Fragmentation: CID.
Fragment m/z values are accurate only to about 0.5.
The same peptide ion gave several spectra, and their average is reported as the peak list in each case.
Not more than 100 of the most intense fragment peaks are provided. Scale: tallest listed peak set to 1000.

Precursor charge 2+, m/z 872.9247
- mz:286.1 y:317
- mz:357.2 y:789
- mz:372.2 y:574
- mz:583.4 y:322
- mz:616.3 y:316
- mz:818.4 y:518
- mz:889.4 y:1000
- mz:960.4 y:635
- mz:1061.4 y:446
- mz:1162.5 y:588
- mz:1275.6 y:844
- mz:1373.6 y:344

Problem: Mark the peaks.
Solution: 286.1 b(3) | 357.2 b(4) | 372.2 y(3) | 583.4 b(6) | 616.3 y(5) | 818.4 y(7) | 889.4 y(8) | 960.4 y(9) | 1061.4 y(10) | 1162.5 y(11) | 1275.6 y(12) | 1373.6 b(14)

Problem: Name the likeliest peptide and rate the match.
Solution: DGIAIITTAASDMLSEH (prob. 99%)

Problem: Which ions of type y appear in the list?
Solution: y3, y5, y7, y8, y9, y10, y11 and y12.

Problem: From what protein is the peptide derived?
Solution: Glutamate receptor ionotropic, NMDA 2B (Grin2b, Q00960), residues 295 to 311.